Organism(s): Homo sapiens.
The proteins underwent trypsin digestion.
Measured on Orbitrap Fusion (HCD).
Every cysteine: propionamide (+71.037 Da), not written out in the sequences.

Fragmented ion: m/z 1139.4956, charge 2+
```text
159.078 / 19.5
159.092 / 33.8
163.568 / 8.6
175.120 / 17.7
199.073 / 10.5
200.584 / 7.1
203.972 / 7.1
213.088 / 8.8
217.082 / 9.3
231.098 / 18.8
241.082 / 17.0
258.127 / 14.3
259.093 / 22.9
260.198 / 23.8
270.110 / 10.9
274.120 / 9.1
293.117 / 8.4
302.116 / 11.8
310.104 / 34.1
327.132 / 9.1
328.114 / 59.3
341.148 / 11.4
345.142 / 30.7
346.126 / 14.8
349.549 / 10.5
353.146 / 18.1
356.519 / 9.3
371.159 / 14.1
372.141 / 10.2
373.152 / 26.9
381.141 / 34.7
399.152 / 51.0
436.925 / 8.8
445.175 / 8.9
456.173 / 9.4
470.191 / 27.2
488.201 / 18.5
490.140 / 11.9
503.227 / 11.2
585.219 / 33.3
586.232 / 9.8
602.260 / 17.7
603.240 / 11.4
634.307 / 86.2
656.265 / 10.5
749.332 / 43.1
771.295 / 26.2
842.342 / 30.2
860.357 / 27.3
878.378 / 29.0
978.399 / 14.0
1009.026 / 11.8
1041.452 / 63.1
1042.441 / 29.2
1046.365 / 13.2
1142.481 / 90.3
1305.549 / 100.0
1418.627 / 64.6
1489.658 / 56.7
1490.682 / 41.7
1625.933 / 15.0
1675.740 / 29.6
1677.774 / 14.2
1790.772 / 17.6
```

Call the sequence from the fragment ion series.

From precursor m/z 1139.4956 and charge 2+, the neutral mass comes to 2276.977 Da.

The y ions, taken from the C-terminus, build up from water plus a proton (19.018):
y2 260.198: +241.180 = a gap consistent with K + L/I
y ion 634.307: +374.109 = a gap (residues unknown)
y ion 749.332: +115.025 = D
y ion 878.378: +129.046 = E
y ion 1041.452: +163.074 = Y
y ion 1142.481: +101.029 = T
y ion 1305.549: +163.068 = Y
y ion 1418.627: +113.078 = L/I
y ion 1489.658: +71.031 = A
y ion 1675.740: +186.082 = W
y ion 1790.772: +115.032 = D
From the last y ion to the intact peptide (MH+): 487.21 = a gap (residues unknown)

b-ion series, N-terminus onward, starting at 1.007 (a proton):
b2 259.093: +258.086 = maybe E + E
b3 346.126: +87.033 = S
b5 488.201: +142.075 = maybe A + A
b ion 860.357: +372.156 = maybe W + W

From these steps alone: [258.086 Da]S[142.075 Da]DWALYTYED[374.109 Da][241.180 Da]. Mass does not tell L from I, so L stands for either.

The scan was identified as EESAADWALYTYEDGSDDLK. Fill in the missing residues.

258.086 Da is EE, whose residues add up to 258.085.
142.075 Da is AA, whose residues add up to 142.074.
374.109 Da is GSDD, whose residues add up to 374.107.
241.180 Da is LK, whose residues add up to 241.179.
Peptide mass: 2276.960 Da (calculated).

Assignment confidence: 0.99
Assignments:
159.078 internal-SA
159.092 imm(W)
199.073 internal-ES-H2O
217.082 internal-ES
231.098 a2
241.082 b2-H2O
259.093 b2
260.198 y2
274.120 internal-DW-CO
302.116 internal-DW
328.114 b3-H2O
345.142 internal-SAAD
346.126 b3
373.152 internal-ADW
399.152 b4-H2O
470.191 b5-H2O
488.201 b5
585.219 b6-H2O
634.307 y6
749.332 y7
771.295 b7-H2O
842.342 b8-H2O
860.357 b8
878.378 y8
1041.452 y9
1142.481 y10
1305.549 y11
1418.627 y12
1489.658 y13
1675.740 y14
1790.772 y15